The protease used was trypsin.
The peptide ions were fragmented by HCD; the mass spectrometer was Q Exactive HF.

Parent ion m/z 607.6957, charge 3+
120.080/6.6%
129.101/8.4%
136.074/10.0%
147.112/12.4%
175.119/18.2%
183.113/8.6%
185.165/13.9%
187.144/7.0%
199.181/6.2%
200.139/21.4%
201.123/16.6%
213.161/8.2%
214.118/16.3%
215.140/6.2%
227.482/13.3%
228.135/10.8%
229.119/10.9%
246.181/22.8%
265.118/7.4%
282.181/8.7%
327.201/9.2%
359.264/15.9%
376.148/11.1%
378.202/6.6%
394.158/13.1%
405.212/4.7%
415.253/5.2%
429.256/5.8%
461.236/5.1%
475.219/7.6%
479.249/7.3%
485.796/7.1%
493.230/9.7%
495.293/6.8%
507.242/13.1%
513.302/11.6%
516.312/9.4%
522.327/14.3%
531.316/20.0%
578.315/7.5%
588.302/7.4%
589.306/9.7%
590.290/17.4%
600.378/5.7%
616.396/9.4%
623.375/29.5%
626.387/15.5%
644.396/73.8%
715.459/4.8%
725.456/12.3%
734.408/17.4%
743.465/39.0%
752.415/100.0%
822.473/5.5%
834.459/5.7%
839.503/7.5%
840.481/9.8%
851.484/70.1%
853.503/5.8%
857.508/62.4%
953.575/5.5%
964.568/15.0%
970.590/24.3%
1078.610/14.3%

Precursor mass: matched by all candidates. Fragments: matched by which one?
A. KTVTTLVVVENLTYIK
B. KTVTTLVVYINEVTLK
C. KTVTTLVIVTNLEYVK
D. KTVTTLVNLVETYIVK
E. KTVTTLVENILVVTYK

D; KTVTTLVNLVETYIVK. b and y ions matched in the spectrum: 5 for A, 5 for B, 6 for C, 16 for D and 5 for E.

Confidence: secure
What each peak is:
y1-H2O	129.101
imm(Y)	136.074
y1	147.112
int. TV-H2O	183.113
int. LV-CO	185.165
int. TL-CO	187.144
int. NL-CO	200.139
int. TV	201.123
int. LV	213.161
int. VN	214.118
int. TL	215.140
int. NL	228.135
int. VE	229.119
y2	246.181
int. TY	265.118
int. LVN	327.201
y3	359.264
int. ETY-H2O	376.148
int. TYI	378.202
int. ETY	394.158
int. VTTL	415.253
b8++	429.256
b9++	485.796
int. VETY	493.230
int. ETYI	507.242
b5-H2O	513.302
y4	522.327
b5	531.316
a6	616.396
y5	623.375
b6-H2O	626.387
b6	644.396
b7-H2O	725.456
y6-H2O	734.408
b7	743.465
y6	752.415
y7-NH3	834.459
b8-H2O	839.503
b8-NH3	840.481
y7	851.484
b8	857.508
y8	964.568
b9	970.590
y9	1078.610